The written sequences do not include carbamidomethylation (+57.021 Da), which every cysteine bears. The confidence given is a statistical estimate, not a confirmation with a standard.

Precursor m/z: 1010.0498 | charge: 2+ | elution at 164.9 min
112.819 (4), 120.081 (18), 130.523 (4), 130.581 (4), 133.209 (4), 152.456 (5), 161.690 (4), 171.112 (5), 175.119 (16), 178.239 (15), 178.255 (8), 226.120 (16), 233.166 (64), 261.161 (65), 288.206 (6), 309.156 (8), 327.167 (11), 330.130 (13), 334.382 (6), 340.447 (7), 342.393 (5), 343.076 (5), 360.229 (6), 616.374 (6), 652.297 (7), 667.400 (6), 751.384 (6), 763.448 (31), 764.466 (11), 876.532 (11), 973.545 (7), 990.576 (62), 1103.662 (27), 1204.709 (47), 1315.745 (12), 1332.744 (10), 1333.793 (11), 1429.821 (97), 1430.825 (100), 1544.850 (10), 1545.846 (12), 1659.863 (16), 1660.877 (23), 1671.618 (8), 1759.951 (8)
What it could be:
  FLVDDPQTINIFNTIIR	very strong, 99%
Calculated monoisotopic mass: 2018.0837 Da
Explained intensity: 83%
Bonds covered: 12 of 16
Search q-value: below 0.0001
Protein match: Piwi-like protein 1 (prg-1, P90786)
Observed mass: 2018.085 Da
Order taken from the database: F1-L2, P6-Q7, N13-I15
Assigned peaks: 120.08 -> F immonium, 175.12 -> y1, 226.12 -> int(PQ), 233.17 -> a2, 261.16 -> b2, 288.21 -> y2, 309.16 -> int(PQT-18), 327.17 -> int(PQT), 330.13 -> int(VDD), 360.23 -> b3, 616.37 -> y5, 763.45 -> y6, 876.53 -> y7, 973.55 -> y8-17, 990.58 -> y8, 1103.66 -> y9, 1204.71 -> y10, 1315.75 -> y11-17, 1429.82 -> y12, 1430.83 -> y12 isotope, 1544.85 -> y13, 1545.85 -> y13 isotope, 1659.86 -> y14, 1660.88 -> y14 isotope

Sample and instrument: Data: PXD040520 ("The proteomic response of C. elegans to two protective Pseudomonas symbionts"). The material is from Caenorhabditis elegans. Experimental condition: material: whole body; genotype: wild type; treatment: Pseudomonas lurida MYb11; time: 12 h post L4 (young adult); medium: peptone-free medium plates. Digestion protease: trypsin. Fragmentation by HCD; spectra measured on Orbitrap Fusion Lumos.